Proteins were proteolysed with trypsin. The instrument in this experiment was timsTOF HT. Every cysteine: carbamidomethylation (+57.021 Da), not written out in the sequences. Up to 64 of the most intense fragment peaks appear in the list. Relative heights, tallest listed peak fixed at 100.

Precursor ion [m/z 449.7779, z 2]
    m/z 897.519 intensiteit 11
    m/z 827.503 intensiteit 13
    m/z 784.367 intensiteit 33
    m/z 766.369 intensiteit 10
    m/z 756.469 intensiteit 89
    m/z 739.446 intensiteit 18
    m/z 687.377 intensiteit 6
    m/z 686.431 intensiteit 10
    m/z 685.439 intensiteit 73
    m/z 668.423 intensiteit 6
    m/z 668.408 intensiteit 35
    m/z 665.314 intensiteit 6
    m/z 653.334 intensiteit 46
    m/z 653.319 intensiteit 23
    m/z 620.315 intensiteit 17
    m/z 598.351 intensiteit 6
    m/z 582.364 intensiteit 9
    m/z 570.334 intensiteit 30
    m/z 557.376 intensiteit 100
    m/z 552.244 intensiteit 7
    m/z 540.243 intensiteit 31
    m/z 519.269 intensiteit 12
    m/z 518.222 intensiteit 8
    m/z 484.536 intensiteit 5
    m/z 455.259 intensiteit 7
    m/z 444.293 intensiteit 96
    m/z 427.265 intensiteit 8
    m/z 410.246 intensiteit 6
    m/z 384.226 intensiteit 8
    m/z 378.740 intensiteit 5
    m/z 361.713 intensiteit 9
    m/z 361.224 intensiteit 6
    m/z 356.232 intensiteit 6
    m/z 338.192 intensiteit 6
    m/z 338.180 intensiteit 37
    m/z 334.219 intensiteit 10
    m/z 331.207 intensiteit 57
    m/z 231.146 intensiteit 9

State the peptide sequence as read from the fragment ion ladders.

The uncharged mass of the precursor at m/z 449.7779 (2+) is 897.541 Da.

y ladder, read from the C-terminal end, beginning with water plus a proton (19.018):
y? 331.207: +312.189 = tentatively R + R
y? 444.293: +113.086 = L/I
y? 557.376: +113.083 = L/I
y? 685.439: +128.063 = Q
y? 756.469: +71.030 = A
y? 827.503: +71.034 = A
The last y ion falls 71.05 short of MH+, which corresponds to A

The steps fix AAAQLL{312.189}, where a mass stands for residues that they leave open. Any L could be I.

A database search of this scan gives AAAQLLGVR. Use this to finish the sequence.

312.189: GVR, 312.191 by calculation
Whole peptide: calculated 897.540 Da, measured 897.541.

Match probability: 0.99
Fragment annotation: [(331.207, "y3+"), (378.740, "y7++"), (384.226, "internal AAQL"), (427.265, "y4-NH3+"), (444.293, "y4+"), (455.259, "b5+"), (557.376, "y5+"), (668.408, "y6-NH3+"), (685.439, "y6+"), (739.446, "y7-NH3+"), (756.469, "y7+"), (827.503, "y8+")]